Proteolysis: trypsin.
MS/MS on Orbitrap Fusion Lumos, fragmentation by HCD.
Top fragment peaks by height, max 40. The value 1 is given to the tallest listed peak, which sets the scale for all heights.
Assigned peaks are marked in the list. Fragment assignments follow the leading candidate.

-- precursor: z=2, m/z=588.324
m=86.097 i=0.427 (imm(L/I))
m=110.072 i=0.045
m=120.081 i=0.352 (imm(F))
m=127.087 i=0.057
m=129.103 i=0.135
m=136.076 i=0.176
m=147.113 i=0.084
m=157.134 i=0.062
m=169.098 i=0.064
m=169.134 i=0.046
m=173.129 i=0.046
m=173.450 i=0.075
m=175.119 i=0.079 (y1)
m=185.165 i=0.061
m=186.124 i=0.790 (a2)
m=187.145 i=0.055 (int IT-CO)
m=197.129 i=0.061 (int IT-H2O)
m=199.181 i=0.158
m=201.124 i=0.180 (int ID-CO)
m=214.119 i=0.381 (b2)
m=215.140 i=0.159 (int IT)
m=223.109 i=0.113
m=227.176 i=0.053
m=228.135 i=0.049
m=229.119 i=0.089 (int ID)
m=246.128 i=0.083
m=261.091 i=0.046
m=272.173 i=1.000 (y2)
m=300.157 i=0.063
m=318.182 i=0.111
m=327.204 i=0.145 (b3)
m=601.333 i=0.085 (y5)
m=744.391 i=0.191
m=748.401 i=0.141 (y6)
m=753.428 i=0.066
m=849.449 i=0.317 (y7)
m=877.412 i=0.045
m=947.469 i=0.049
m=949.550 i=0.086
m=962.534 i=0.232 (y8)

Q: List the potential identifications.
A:
1) NVITFTIDPR, probability 99%

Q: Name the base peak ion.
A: The signal at m/z 272.173 corresponds to y2, namely the last 2 residues (PR), charge 1+.